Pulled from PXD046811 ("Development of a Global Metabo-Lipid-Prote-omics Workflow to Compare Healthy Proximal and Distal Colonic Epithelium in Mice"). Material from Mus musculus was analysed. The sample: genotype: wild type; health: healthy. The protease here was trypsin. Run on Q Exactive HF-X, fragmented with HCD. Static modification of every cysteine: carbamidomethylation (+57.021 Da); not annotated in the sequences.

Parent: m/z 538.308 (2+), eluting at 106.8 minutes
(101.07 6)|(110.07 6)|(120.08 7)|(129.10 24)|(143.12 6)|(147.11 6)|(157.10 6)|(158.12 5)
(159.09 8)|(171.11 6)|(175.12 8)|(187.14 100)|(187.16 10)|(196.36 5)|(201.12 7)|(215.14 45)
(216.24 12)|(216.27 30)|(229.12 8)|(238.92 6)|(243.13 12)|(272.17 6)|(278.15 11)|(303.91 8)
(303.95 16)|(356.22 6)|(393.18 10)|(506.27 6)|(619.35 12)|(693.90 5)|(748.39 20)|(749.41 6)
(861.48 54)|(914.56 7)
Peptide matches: {"TLLELLDMK": "very high"}
Molecular formula: C48H86N10O15S; Monoisotopic mass: 1074.5995 Da; Matched intensity: 65%; Protein's organism: Mus musculus; Neutral mass: 1074.601 Da
Labelled peaks: {"187.14": "a2", "861.48": "y7", "215.14": "b2", "129.10": "y1-H2O", "748.39": "y6", "243.13": "internal LE", "619.35": "y5", "278.15": "y2", "393.18": "y3", "229.12": "internal LD", "201.12": "internal LD-CO", "506.27": "y4", "356.22": "internal LLE", "147.11": "y1"}